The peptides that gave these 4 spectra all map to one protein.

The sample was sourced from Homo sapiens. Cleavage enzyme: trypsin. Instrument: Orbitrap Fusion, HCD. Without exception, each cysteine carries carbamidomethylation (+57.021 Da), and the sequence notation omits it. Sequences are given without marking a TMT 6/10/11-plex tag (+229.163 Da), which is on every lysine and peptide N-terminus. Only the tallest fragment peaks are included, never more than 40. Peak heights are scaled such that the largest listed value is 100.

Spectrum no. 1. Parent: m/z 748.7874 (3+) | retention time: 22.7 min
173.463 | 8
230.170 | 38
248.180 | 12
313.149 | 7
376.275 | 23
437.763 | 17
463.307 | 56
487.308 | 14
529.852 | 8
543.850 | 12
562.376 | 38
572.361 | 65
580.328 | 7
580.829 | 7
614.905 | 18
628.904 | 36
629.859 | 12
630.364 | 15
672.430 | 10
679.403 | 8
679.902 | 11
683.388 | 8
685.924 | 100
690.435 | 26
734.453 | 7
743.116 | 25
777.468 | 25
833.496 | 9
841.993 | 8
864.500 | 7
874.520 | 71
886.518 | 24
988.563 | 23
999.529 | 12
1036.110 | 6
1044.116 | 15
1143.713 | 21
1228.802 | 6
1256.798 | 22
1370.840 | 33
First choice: LKEGSLGINPSQVSK [99%]
Ion assignments: 230.170 intact tag, 313.149 int(PSQ), 376.275 y1, 437.763 y6++, 463.307 y2, 487.308 b5++, 543.850 b6++, 562.376 y3, 572.361 b7++, 628.904 b8++, 672.430 y4-H2O, 679.902 y11++, 685.924 b9++, 690.435 y4, 734.453 b10++, 743.116 prec-NH3+++, 777.468 y5, 841.993 b12++, 874.520 y6, 988.563 y7, 1143.713 b7, 1228.802 a8, 1256.798 b8, 1370.840 b9

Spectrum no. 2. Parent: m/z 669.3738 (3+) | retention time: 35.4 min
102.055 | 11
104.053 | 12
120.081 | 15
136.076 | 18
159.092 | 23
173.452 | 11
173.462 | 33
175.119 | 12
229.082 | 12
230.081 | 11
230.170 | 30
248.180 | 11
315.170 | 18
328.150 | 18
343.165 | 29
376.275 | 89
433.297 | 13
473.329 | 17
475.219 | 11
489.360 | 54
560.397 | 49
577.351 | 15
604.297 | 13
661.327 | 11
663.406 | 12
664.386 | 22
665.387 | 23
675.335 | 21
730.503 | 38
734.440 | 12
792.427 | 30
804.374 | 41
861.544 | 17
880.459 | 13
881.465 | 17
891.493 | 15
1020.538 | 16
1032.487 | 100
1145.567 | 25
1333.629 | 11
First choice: NEMAELDIMGLALK [99%]
Ion assignments: 102.055 imm E, 104.053 imm M, 230.170 intact tag, 376.275 y1, 489.360 y2, 560.397 y3, 604.297 b3, 675.335 b4, 730.503 y5, 804.374 b5, 861.544 y6, 1032.487 b7, 1145.567 b8, 1333.629 b10

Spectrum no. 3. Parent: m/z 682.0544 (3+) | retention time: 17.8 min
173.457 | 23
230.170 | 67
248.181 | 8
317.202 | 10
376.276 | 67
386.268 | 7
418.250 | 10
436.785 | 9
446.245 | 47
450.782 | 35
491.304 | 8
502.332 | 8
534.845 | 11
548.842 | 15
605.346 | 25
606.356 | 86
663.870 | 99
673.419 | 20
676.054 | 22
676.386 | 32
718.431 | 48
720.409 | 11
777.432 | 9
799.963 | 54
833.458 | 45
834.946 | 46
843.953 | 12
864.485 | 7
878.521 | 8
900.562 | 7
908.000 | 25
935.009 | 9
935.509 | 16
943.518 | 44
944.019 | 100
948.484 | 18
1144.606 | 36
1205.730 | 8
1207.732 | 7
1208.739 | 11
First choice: SEPKPVDDINDK [99%]
Ion assignments: 230.170 intact tag, 317.202 b1, 376.276 y1, 418.250 a2, 446.245 b2, 450.782 b4++, 491.304 y2, 548.842 b6++, 605.346 y3, 606.356 b7++, 663.870 b8++, 676.054 prec-H2O+++, 676.386 prec-NH3+++, 718.431 y4, 720.409 b9++, 777.432 b10++, 799.963 y10++, 833.458 y5, 834.946 b11++, 864.485 y11++, 900.562 b4, 948.484 y6, 1144.606 y8

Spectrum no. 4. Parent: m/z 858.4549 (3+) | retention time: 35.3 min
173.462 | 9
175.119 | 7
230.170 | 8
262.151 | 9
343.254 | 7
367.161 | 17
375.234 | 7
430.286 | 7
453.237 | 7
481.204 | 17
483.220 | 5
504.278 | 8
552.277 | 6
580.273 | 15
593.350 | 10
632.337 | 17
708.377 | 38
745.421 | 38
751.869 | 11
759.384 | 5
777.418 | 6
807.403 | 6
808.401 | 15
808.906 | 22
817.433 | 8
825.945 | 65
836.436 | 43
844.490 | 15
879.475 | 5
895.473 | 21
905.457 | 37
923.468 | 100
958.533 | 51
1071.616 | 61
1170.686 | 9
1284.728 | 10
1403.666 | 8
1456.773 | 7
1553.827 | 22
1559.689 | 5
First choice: LSYDQSPPGDNVLNVIQEISR [99%]
Ion assignments: 175.119 y1, 230.170 intact tag, 262.151 y2, 343.254 b1, 367.161 int(PPGD), 375.234 y3, 430.286 b2, 481.204 int(PPGDN), 483.220 int(PGDNV), 504.278 y4, 580.273 int(PPGDNV), 593.350 b3, 632.337 y5, 708.377 b4, 745.421 y6, 777.418 y14++, 817.433 y15-NH3++, 825.945 y15++, 836.436 b5, 844.490 y7, 895.473 a6, 905.457 b6-H2O, 923.468 b6, 958.533 y8, 1071.616 y9, 1170.686 y10, 1284.728 y11, 1403.666 b11, 1456.773 y13, 1553.827 y14

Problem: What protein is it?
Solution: Fibrous sheath-interacting protein 2 (FSIP2, Q5CZC0).